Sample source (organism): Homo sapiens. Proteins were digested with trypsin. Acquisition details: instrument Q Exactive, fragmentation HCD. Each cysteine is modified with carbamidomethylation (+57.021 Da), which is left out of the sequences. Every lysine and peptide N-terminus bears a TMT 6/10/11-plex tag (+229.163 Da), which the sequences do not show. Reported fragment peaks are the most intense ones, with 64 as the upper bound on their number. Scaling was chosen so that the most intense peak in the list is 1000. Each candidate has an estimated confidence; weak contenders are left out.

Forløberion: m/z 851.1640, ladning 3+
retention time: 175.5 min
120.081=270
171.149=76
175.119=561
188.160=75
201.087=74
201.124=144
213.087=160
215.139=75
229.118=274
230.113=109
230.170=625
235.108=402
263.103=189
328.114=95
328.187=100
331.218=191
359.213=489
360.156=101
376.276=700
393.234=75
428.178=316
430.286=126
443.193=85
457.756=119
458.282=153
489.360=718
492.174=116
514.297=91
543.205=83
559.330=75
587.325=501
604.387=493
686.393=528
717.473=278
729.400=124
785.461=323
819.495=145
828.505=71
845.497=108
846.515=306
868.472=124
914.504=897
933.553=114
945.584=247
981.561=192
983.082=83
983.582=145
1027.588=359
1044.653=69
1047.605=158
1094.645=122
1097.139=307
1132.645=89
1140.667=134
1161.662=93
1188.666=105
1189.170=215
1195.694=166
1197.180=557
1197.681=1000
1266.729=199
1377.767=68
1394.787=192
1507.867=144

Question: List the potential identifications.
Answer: EVEVVEIIQATIIRQNQALR
Probability: 99%
Also possible: none

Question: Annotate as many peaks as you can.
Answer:
ion	m/z
y1+	175.119
y6+	729.400
y14++	819.495
y16++	933.553
y17++	983.082
y18++	1047.605
b1+	359.213
b2+	458.282
b3+	587.325
b4+	686.393
b5+	785.461
b6+	914.504
b7+	1027.588
b8+	1140.667
b18++	1132.645
y7-NH3+	868.472
y8-NH3+	981.561
y9-NH3+	1094.645
y10-NH3+	1195.694
y11-NH3+	1266.729
y12-NH3+	1394.787
y13-NH3+	1507.867
a1+	331.218
a2+	430.286
a3+	559.330
precursor-NH3+++	845.497
int(VE-CO)	201.124
int(TI)	215.139
int(VE)	229.118
int(VEV)	328.187
intact tag	230.170
y17++ isotope	983.582

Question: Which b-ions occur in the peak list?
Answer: b1, b2, b3, b4, b5, b6, b7, b8 and b18.

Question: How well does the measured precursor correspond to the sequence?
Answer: The error is +0.2 ppm relative to the theoretical m/z of 851.1638.

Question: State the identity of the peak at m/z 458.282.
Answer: m/z: 458.282 | Ion: b2+ | Description: the first 2 residues (EV), charge 1+